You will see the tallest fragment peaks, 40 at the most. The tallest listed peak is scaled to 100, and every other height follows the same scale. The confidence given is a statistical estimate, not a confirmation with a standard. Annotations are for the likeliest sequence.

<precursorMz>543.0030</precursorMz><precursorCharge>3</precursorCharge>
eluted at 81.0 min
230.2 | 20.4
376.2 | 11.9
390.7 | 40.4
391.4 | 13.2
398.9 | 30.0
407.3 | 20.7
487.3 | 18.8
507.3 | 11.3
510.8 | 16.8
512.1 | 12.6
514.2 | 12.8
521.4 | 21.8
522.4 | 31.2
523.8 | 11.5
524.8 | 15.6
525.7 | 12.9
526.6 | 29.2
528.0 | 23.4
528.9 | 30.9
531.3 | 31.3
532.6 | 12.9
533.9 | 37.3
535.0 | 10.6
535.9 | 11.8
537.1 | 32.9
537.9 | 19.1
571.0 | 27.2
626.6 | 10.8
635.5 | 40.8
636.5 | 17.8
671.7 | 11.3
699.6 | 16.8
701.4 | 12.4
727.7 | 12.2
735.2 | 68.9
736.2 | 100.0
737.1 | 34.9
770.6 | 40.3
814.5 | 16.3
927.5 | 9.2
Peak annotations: 376.2 y1 +K[TMT6plex], 532.6 y2 +R, 407.3 y5++ +PPS, 571.0 y8++ +ITL, 635.5 y9++ +E, 487.3 b2 +[TMT6plex]-QE, 701.4 b4 +IT, 814.5 b5 +L, 514.2 y7++ or y2-H2O, 626.6 b9++ or y9-H2O++, 537.1 precursor-H2O+++
Interpretation: [TMT6plex]-QEITLPPSRK[TMT6plex]
Confidence in the match: firm, 99%
Could also be: none
PTMs: a TMT 6/10/11-plex tag on the N-terminus and a TMT 6/10/11-plex tag on K10; Molecular formula: C67[13C]8H129N17[15N]2O20; Calculated mass: 1625.9870 Da; Precursor mass error: +0.1 ppm; Matched intensity: 23%; Cleavages seen: 6 of 9; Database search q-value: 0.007; From protein: Cell surface glycoprotein MUC18 (MCAM, P43121); Order not shown by the fragments: I3-T4, P6-S8

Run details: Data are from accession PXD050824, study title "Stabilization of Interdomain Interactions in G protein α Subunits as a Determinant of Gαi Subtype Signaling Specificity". The sample analysed here came from Homo sapiens. The peptides result from digestion with trypsin. Instrument: Orbitrap Fusion, CID. MS2 resolution: low (0.5 m/z tolerance).